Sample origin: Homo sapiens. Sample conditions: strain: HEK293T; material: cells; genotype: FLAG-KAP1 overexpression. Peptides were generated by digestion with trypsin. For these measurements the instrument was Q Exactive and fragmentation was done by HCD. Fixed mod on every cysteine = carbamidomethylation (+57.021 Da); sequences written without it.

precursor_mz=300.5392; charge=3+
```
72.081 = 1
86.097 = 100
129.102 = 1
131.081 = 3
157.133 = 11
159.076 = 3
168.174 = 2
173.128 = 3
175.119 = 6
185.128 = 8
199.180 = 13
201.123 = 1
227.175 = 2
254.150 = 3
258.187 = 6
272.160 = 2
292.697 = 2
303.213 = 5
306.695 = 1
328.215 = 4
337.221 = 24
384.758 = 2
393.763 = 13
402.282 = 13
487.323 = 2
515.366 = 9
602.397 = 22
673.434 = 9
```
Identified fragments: y1 +R = 175.12, y2 +K = 303.21, y3 +V = 402.28, y4 +L = 515.37, y4^2 = 258.19, y5 +S = 602.40, y6 +A = 673.43, y6^2 = 337.22, y7^2 +L = 393.76, b2 +LL = 227.18, y5-H2O^2 = 292.70, y6-H2O^2 = 328.22, y7-H2O^2 = 384.76, a2 = 199.18, internal AS-CO = 131.08, internal LA-CO = 157.13, internal AS = 159.08, internal SL-CO = 173.13, internal LA = 185.13, internal SL = 201.12, internal LAS-H2O = 254.15, internal LAS = 272.16, immonium V = 72.08, immonium L/I = 86.10
Top candidate: LLASLVKR
Certainty: 99%
Chemical formula: C41H78N12O10; Calculated mass: 898.5964 Da; Matched intensity: 98%; Cleavages seen: 7 of 7; Protein's organism: Homo sapiens; Measured neutral mass: 898.596 Da; Order taken from the database: none